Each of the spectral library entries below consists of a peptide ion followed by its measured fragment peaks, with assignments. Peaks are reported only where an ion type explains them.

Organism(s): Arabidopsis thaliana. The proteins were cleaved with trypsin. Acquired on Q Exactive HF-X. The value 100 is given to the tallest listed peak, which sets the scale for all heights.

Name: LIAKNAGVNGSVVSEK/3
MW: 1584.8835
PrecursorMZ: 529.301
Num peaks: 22
129.103 75 y1-H2O
147.113 18 y1
199.181 100 a2
227.175 23 b2
258.147 8 y2-H2O
276.157 12 y2
314.183 10 int(AKN)
342.178 14 int(NAGV)
363.187 39 y3
462.257 31 y4
561.325 16 y5
648.356 13 y6
668.409 31 b7
671.853 12 y14-NH3++
680.365 15 y14++
705.378 28 y7
767.479 7 b8
802.398 10 y8-NH3
819.421 42 y8
975.511 16 y10
1143.564 11 y12-NH3
1160.591 17 y12
Confidence: 99%